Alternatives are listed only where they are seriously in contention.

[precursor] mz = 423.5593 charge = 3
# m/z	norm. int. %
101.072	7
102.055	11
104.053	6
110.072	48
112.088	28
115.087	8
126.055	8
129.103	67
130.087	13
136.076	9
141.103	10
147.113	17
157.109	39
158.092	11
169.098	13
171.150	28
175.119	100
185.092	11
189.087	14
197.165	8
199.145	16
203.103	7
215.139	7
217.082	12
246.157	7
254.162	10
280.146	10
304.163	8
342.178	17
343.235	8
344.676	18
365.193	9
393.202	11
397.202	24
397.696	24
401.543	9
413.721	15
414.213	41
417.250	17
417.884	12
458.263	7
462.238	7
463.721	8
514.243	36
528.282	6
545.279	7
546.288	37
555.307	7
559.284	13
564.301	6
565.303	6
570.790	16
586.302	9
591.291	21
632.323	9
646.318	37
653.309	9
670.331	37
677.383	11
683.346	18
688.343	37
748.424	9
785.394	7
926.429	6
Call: KLTDQHEIER
Match confidence: 0.99
Competing matches: none
Modified residues: none
Calculated mass: 1267.6521 Da
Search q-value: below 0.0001
From protein: Testis expressed 13B (Tex13b, Q99MW5)
Location: 111-120
Taxon: Mus musculus
Ion assignments: 101.072 (imm(Q)); 102.055 (imm(E)); 110.072 (imm(H)); 112.088 (imm(R-NH3)); 157.109 (y1-H2O); 158.092 (y1-NH3); 175.119 (y1); 304.163 (y2); 342.178 (y5++); 343.235 (b3); 397.202 (y6-H2O++); 397.696 (y6-NH3++); 417.250 (y3); 417.884 (precursor-NH3+++); 458.263 (b4); 463.721 (y7++); 514.243 (y8++); 528.282 (y4-H2O); 546.288 (y4); 570.790 (y9++); 683.346 (y5); 926.429 (y7)
Probably co-isolated: RPPGFDR, charge 2, m/z 422.73; its peaks: 254.162 (b2); 555.307 (b5); 591.291 (y5); 670.331 (b6); 688.343 (y6)

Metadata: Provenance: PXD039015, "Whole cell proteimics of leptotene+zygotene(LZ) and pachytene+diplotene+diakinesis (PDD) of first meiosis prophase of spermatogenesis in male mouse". Organism: Mus musculus. Digestion of the proteins employed trypsin. The measurements used Q Exactive Plus as the mass spectrometer and HCD for fragmentation.